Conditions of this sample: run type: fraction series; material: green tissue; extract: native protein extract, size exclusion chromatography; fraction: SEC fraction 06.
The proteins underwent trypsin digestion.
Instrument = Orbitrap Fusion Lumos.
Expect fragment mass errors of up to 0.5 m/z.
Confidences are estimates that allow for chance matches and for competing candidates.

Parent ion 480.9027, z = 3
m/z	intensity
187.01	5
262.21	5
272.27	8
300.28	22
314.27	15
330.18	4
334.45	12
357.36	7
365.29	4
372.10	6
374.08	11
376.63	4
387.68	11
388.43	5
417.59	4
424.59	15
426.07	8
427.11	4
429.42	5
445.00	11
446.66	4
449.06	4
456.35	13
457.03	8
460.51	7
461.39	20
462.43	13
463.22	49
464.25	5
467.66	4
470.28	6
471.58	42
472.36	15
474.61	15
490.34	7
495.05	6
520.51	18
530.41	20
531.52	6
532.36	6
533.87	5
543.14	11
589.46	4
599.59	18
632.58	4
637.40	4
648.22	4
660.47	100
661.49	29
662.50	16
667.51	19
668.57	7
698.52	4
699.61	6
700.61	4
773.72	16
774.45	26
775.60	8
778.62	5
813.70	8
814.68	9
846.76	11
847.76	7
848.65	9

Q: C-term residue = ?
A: Lysine, i.e. K.

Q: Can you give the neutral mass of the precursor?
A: The value is 1439.686 Da, the product of (m/z − 1.00728) and 3.

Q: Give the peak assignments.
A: y3 (357.36), y4 (520.51), y5 (667.51), y5++ (334.45), y6 (814.68), y7++ (456.35), b5 (530.41), b6++ (314.27), b7 (774.45), b7++ (387.68), b8++ (461.39), b9++ (543.14), b10++ (599.59), b5 13C (531.52), y5 13C (668.57), b7 13C (775.60)

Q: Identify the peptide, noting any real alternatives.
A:
1. HDGYGPFFYLPK (99%)

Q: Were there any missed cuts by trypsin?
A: Zero.